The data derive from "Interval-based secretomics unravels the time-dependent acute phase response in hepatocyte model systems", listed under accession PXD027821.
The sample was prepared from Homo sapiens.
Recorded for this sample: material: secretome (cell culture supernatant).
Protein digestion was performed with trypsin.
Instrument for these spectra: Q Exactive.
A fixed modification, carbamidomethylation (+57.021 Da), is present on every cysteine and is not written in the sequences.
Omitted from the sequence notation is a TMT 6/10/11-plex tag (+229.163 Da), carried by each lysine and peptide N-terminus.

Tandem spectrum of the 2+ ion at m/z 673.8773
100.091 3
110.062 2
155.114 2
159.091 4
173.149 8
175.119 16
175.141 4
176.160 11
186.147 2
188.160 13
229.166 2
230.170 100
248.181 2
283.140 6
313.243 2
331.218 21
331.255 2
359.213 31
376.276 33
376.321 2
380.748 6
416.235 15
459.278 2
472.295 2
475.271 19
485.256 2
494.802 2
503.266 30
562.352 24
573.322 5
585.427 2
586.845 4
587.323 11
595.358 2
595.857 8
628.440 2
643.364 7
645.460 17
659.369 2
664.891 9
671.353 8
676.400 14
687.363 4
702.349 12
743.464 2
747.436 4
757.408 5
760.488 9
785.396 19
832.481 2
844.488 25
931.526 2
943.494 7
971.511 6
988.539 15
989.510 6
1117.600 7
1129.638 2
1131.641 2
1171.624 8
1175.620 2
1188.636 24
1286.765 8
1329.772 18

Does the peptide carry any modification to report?
Negative.

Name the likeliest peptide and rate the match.
EGSPANWK, 99%

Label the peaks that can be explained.
y1 +K (376.276), y2 +W (562.352), y3 +N (676.400), y4 +A (747.436), y5 +P (844.488), y6 +S (931.526), y7 +G (988.539), b1 +E (359.213), b2 +G (416.235), b3 +S (503.266), b5 +PA (671.353), b6 +N (785.396), y3-NH3 (659.369), y7-NH3 (971.511), b3-H2O (485.256), a1 (331.218), a3 (475.271), a5 (643.364), a6 (757.408), int(PAN) (283.140), imm. W (159.091), intact tag (230.170)

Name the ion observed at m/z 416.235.
Ion b2 is the peak at m/z 416.235: the first 2 residues (EG), charge 1+.